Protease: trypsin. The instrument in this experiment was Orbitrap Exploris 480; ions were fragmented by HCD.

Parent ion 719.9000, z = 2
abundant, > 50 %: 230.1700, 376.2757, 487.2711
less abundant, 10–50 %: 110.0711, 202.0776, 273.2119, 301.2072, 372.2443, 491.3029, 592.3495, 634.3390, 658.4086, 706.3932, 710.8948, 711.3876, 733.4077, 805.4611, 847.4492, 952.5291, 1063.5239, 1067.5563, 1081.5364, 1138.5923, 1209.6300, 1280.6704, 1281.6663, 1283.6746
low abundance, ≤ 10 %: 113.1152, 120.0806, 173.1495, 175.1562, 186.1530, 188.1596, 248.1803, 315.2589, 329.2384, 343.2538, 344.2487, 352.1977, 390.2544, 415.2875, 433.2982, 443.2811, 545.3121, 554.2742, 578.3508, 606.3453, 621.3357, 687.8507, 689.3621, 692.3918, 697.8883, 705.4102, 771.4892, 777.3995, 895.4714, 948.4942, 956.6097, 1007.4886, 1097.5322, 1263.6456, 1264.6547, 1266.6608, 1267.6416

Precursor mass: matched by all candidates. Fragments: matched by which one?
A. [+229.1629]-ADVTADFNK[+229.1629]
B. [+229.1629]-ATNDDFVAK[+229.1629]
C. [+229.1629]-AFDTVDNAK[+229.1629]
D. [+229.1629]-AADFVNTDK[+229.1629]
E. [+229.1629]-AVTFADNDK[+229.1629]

D, sequence [+229.1629]-AADFVNTDK[+229.1629].

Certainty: very strong, 99%
What each peak is: 376.28 -> y1, 491.30 -> y2, 592.35 -> y3, 706.39 -> y4, 805.46 -> y5, 952.53 -> y6, 1067.56 -> y7, 1138.59 -> y8, 301.21 -> b1, 372.24 -> b2, 487.27 -> b3, 634.34 -> b4, 733.41 -> b5, 847.45 -> b6, 948.49 -> b7, 1063.52 -> b8, 689.36 -> y4-NH3, 273.21 -> a1, 344.25 -> a2, 606.35 -> a4, 705.41 -> a5, 710.89 -> prec-H2O²⁺, 711.39 -> prec-NH3²⁺, 120.08 -> immonium F, 230.17 -> cleaved tag